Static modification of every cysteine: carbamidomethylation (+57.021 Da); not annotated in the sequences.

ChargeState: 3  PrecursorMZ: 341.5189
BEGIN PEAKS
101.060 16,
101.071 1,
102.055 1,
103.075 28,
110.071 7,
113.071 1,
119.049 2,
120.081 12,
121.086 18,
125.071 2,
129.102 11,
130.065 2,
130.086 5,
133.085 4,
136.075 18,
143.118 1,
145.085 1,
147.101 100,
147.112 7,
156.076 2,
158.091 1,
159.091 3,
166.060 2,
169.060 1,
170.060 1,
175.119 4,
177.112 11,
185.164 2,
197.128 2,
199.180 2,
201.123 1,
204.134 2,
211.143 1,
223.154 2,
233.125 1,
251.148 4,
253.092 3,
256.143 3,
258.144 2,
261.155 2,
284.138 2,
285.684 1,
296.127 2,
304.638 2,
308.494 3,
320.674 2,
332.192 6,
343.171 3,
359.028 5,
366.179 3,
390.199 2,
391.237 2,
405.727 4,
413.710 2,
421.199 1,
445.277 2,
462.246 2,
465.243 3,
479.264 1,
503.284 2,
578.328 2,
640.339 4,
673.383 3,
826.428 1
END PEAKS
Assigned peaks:
m/z 147.11: y1
m/z 204.13: y2
m/z 261.16: y3
m/z 390.20: y4
m/z 503.28: y5
m/z 640.34: y6
m/z 320.67: y6 2+
m/z 826.43: y7
m/z 413.71: y7 2+
m/z 462.25: y8 2+
m/z 308.49: y8 3+
m/z 197.13: b2
m/z 129.10: y1-H2O
m/z 130.09: y1-NH3
m/z 102.06: imm(E)
m/z 110.07: imm(H)
m/z 159.09: imm(W)
Possible sequences:
1. VPWHIEGGK, 0.90
Mods: none; Molecular formula: C48H71N13O12; Mass error: +0.3 ppm; Explained intensity: 17%; Cleavages seen: 8 of 8; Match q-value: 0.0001; Neutral mass: 1021.535 Da; Stretches of unproven order: none
Likely also present: VLHDLLGQK [z=3] - y3 332.19, y4 445.28, b4 465.24, b5 578.33, y6 673.38

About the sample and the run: The sample was sourced from Arabidopsis thaliana. Sample details: material: anthers; time: flower stage 12-15; genotype: QQS overexpression (35S:QQS-GFP); extract: anti-GFP immunoprecipitation. The protein sample was treated with trypsin for digestion. Fragmentation was carried out by HCD, with LTQ as the instrument.